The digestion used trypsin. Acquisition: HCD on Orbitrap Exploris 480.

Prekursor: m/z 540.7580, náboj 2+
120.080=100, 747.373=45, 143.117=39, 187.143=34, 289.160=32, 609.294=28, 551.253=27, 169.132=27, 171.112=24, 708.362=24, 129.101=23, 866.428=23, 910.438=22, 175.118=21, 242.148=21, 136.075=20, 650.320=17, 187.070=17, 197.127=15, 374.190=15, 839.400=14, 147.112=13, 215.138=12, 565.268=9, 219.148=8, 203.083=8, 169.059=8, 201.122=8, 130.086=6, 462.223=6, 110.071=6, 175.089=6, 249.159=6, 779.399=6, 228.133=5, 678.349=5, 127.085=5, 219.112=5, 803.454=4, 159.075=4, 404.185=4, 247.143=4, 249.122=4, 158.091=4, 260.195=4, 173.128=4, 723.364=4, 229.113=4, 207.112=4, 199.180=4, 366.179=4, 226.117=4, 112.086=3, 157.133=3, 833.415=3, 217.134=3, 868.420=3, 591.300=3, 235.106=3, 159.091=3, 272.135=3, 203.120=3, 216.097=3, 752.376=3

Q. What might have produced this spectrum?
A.
#1 EGFPVFDNR: high, 99%

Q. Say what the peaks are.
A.
  175.118 y1+
  289.160 y2+
  404.185 y3+
  551.253 y4+
  650.320 y5+
  747.373 y6+
  374.190 y6++
  187.070 b2+
  158.091 y1-NH3+
  272.135 y2-NH3+
  169.059 b2-H2O+
  159.075 a2+
  112.086 imm R-NH3
  120.080 imm F
Likely interfering peptide: GIAMVFTGER, 2+, precursor 540.78. Ions: b2+ 171.112, b3+ 242.148, y5+ 609.294, y6+ 708.362, y7+ 839.400, y8+ 910.438